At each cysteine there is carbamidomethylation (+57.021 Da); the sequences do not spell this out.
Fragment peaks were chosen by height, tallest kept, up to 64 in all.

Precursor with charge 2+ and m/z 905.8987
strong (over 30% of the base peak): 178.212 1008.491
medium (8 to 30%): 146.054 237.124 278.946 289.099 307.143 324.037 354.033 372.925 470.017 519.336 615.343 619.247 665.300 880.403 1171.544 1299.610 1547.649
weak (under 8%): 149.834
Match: TYSCQYPFVRDSCK
Assignment confidence: 90%
Competing matches: none
Chemical formula: C78H115N21O25S2
Calculated monoisotopic mass: 1809.7814 Da
Error: +0.8 ppm
Measured neutral mass: 1809.783 Da
Residues the ladder does not order: T1-C4, P7-V9, R10-S12, C13-K14
Peak identities:
  237.124 a2
  307.143 y2
  665.300 y5
  1008.491 y8
  1171.544 y9
  1299.610 y10

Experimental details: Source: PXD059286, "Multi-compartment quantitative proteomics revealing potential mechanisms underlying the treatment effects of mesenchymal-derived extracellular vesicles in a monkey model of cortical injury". organism=Macaca mulatta. Experimental condition: material: depleted plasma; health: cortical injury of primary motor cortex; time: 14 days after injury (before second infusion). Protease used: trypsin. The instrument in this experiment was Orbitrap Fusion Lumos; ions were fragmented by HCD.